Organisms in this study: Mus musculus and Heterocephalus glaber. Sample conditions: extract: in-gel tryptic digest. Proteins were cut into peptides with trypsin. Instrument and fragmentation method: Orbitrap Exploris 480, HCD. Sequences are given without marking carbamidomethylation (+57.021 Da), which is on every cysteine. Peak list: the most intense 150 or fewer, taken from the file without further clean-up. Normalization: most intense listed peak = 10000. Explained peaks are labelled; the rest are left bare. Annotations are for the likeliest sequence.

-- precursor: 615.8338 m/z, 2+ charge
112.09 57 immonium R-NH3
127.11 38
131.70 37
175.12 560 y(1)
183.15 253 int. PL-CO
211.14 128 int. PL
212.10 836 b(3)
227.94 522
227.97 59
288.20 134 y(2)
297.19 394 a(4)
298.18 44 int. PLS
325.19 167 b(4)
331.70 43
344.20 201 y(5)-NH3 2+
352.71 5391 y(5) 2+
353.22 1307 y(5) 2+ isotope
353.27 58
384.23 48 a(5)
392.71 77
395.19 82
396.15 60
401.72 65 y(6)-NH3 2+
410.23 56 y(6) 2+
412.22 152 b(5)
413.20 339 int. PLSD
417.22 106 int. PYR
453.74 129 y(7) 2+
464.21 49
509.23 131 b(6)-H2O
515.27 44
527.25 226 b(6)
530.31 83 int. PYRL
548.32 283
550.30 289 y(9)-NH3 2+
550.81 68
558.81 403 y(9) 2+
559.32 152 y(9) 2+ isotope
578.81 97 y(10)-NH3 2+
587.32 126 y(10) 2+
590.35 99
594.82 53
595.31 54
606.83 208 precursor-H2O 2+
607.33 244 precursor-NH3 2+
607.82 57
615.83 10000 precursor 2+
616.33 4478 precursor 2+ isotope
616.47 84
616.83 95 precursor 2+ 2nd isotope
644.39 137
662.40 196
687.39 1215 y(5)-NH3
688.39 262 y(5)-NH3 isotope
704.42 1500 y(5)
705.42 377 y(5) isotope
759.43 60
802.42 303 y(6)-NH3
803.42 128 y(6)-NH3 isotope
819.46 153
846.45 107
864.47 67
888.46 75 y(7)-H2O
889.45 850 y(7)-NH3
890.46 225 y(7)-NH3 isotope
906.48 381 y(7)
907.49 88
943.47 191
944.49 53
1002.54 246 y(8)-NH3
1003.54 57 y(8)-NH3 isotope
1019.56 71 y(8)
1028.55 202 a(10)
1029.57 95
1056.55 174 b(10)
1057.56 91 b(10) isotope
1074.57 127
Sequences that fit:
  GGPLSDPYRLR: confident, 99%
PTMs: none
Molecular formula: C54H87N17O16
Calculated mass: 1229.6517 Da
Explained intensity: 92%
Bonds covered: 8 of 10
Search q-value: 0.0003
Precursor neutral mass: 1229.653 Da